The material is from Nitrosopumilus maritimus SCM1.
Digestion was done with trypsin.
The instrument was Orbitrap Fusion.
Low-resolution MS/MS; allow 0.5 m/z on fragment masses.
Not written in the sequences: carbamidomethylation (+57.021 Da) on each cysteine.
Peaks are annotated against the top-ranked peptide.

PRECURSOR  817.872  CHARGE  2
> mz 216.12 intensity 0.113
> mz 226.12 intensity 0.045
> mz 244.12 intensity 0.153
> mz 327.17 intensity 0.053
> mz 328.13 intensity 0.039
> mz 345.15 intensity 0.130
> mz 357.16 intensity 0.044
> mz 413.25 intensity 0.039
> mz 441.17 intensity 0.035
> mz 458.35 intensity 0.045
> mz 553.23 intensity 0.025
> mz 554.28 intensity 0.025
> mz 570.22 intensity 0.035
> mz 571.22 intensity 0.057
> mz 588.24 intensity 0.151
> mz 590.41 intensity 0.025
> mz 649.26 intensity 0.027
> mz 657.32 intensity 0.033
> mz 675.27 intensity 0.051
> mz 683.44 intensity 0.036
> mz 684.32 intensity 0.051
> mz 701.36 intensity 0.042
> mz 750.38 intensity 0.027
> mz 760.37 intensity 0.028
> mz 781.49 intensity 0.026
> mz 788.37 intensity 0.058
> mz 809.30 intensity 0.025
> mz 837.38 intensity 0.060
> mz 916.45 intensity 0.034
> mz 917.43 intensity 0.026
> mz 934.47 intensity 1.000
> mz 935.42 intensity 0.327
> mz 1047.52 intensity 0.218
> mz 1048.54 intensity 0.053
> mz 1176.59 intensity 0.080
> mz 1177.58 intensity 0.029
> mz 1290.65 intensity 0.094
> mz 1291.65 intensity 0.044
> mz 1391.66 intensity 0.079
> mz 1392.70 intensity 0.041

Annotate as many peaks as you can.
590.41 y5
750.38 y6
837.38 y7
934.47 y8
1047.52 y9
1176.59 y10
1290.65 y11
1391.66 y12
244.12 b2
345.15 b3
588.24 b5
701.36 b6
458.35 y4-H2O
916.45 y8-H2O
226.12 b2-H2O
327.17 b3-H2O
441.17 b4-H2O
570.22 b5-H2O
571.22 b5-NH3
683.44 b6-H2O
684.32 b6-NH3
781.49 b7-NH3
216.12 a2
935.42 y8 isotope
1048.54 y9 isotope
1177.58 y10 isotope
1291.65 y11 isotope
1392.70 y12 isotope

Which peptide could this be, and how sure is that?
{"NETNELPSCNSEIK": 0.99}

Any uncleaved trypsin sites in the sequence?
No, none.

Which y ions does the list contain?
y5, y6, y7, y8, y9, y10, y11 and y12.

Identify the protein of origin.
GIY-YIG domain-containing protein (Nmar_0889, A9A274), residues 88 to 101.

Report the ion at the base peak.
Assignment for m/z 934.47: y8, i.e. the last 8 residues (PSCNSEIK), charge 1+.